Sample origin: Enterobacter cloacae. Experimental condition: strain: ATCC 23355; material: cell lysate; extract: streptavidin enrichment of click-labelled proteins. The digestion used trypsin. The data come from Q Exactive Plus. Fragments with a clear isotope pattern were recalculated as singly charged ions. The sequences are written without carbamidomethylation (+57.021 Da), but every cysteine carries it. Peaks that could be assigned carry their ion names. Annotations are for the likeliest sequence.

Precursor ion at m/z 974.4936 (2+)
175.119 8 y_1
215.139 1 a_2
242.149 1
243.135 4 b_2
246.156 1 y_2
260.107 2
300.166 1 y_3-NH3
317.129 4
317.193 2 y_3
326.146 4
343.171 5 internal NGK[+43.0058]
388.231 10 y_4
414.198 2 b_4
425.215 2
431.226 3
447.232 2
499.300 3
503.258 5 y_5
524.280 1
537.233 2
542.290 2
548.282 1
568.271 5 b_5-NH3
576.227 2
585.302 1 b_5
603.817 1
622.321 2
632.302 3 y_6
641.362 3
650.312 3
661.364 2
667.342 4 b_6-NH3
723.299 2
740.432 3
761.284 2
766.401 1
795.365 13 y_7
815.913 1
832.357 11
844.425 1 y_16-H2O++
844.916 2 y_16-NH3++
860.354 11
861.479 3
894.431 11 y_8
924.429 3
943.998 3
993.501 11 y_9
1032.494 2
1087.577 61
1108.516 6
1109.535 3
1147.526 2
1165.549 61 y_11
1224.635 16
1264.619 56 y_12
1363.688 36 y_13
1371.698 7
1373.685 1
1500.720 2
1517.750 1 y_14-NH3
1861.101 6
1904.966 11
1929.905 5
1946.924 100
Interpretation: LENGK[+43.0058]VVGDVVYEDAAAR (prob. 0.90)
Mods: carbamylation on K5
Protein: Bifunctional protein FolD (folD, A0A427KPL3)
Protein positions: 235-252
Observed mass: 1946.973 Da